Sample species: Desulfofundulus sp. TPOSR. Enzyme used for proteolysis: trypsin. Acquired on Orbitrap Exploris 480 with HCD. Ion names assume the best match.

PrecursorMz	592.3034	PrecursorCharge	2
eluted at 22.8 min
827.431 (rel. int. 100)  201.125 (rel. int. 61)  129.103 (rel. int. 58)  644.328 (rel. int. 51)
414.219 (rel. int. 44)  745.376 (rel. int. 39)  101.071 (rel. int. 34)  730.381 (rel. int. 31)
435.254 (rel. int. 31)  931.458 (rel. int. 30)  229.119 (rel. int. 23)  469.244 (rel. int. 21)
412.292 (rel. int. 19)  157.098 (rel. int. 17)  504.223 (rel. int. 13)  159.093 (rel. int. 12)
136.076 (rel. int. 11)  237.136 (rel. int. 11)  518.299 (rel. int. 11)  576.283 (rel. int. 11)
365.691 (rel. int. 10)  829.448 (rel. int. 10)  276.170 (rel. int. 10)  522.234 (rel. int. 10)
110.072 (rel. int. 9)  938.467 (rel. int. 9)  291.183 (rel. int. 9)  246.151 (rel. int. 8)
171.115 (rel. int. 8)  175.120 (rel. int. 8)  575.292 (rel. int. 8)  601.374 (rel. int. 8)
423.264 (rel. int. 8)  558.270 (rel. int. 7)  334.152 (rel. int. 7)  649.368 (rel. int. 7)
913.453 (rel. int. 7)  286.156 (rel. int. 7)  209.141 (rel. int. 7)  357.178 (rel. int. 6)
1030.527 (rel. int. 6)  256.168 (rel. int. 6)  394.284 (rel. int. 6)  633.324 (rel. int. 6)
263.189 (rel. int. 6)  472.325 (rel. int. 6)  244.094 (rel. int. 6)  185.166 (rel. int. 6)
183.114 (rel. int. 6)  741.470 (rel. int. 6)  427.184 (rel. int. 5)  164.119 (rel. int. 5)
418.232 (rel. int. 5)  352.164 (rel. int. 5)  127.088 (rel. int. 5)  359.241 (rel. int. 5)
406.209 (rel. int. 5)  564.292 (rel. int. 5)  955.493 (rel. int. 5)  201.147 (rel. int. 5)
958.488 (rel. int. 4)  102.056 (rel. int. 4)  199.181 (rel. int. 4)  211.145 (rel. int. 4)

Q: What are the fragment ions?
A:
mz,ion
175.120,y1
276.170,y2
518.299,y4
633.324,y5
730.381,y6
365.691,y6^2
827.431,y7
414.219,y7^2
955.493,y8
229.119,b2
357.178,b3
938.467,y8-17
469.244,y8-18^2
201.125,a2
101.071,imm(Q)
102.056,imm(E)

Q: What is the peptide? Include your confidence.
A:
* DIQPPDLETR 99%

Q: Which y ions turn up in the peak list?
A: y1, y2, y4, y5, y6, y7 and y8.

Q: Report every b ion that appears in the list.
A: b2 and b3.